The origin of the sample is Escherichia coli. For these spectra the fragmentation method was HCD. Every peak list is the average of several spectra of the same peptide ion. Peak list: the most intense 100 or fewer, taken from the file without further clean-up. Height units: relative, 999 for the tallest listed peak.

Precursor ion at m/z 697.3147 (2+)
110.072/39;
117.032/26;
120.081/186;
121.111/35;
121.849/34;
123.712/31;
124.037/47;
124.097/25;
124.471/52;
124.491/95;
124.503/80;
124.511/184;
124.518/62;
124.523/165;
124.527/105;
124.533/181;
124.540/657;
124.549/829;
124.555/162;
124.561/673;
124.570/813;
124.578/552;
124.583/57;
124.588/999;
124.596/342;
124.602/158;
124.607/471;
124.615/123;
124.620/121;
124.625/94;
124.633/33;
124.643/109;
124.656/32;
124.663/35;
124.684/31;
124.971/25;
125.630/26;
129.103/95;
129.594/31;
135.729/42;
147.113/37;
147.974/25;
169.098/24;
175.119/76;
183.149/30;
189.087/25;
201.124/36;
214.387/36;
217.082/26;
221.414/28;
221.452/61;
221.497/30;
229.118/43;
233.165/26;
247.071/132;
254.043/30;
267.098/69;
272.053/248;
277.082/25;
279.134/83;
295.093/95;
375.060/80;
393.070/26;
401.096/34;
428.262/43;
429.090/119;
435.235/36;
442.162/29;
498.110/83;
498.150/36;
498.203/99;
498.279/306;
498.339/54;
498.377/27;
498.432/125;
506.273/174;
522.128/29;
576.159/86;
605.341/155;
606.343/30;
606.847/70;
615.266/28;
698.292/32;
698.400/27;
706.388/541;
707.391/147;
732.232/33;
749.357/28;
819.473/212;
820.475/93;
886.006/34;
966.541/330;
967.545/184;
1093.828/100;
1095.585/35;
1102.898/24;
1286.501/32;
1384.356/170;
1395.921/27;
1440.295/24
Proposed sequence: MS[+79.9663]EFITVARPY, 90%
Modifications: phosphorylation on S2
Calculated mass: 1392.6149 Da
Matched intensity: 17%
Cleavages seen: 8 of 10
Source protein: ATP synthase subunit delta (atpH, P0ABA4)
Location: 1-11
Protein's organism: Escherichia coli
Order not shown by the fragments: M1-S2, P10-Y11
Assignments: 120.081 [imm. F] | 279.134 [y2+] | 435.235 [y3+] | 506.273 [y4+] | 605.341 [y5+] | 606.343 [y5+ isotope] | 706.388 [y6+] | 707.391 [y6+ isotope] | 819.473 [y7+] | 820.475 [y7+ isotope] | 966.541 [y8+] | 967.545 [y8+ isotope] | 1095.585 [y9+]